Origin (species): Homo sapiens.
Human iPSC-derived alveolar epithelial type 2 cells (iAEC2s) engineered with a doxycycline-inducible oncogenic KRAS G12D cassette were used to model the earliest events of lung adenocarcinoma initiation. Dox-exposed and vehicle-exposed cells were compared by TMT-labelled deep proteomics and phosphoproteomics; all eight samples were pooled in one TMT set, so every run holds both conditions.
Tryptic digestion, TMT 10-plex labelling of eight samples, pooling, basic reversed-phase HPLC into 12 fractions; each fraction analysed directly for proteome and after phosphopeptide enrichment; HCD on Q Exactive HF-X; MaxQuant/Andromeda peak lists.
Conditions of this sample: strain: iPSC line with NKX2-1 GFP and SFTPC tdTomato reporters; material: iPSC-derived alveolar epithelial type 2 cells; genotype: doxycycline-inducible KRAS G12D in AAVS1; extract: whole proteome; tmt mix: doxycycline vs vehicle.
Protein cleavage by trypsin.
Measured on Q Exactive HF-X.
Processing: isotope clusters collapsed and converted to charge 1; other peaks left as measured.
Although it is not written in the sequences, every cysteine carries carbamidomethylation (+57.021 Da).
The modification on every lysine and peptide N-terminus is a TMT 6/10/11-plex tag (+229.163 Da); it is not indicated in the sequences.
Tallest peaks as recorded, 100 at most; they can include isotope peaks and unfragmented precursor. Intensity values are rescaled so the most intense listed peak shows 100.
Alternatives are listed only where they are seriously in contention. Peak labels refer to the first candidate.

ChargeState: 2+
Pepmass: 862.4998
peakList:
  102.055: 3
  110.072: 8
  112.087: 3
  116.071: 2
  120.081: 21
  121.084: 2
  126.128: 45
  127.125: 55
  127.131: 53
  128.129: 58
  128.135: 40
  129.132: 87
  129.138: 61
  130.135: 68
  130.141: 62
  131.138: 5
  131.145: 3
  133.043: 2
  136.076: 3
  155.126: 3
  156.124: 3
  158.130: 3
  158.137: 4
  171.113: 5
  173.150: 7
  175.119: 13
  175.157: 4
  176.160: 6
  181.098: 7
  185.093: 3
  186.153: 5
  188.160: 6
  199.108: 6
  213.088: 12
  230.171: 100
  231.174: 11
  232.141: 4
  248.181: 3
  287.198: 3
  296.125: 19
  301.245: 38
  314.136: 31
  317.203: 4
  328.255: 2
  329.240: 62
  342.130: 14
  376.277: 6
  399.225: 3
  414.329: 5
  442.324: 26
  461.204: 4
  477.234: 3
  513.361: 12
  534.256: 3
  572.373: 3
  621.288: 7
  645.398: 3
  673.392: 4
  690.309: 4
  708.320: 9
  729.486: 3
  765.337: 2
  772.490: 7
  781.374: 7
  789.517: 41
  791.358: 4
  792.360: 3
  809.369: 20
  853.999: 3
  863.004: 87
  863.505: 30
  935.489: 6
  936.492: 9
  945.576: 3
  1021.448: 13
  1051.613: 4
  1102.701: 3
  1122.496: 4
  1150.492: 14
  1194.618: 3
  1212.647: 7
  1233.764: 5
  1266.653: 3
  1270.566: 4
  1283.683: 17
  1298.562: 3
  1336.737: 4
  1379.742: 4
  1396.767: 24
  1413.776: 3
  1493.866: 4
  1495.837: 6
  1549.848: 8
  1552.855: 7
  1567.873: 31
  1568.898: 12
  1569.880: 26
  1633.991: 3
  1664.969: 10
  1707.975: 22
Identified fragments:
ion	m/z
y1	175.12
y2	232.14
y5	789.52
y7	1051.61
b1	329.24
b2	442.32
b3	513.36
b4	673.39
b6	935.49
y3-NH3	572.37
y5-NH3	772.49
y8-NH3	1194.62
a1	301.25
a2	414.33
a4	645.40
immonium R-NH3	112.09
immonium F	120.08
immonium C(cam)	133.04
cleaved tag	230.17
reporter ion	126.13
reporter ion	127.13
reporter ion	127.13
reporter ion	128.13
reporter ion	128.14
reporter ion	129.13
reporter ion	129.14
reporter ion	130.14
reporter ion	130.14
reporter ion	131.14
reporter ion	131.15
immonium F M+1	121.08
cleaved tag M+1	231.17
Possible peptides:
1. VIACFDSLKGR [very high]
Calculated monoisotopic mass: 1722.9857 Da | Error: -0.4 ppm | Matched intensity: 60% | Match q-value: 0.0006 | Measured neutral mass: 1722.985 Da | Order not fixed by the main ion series: F5-D6, S7-K9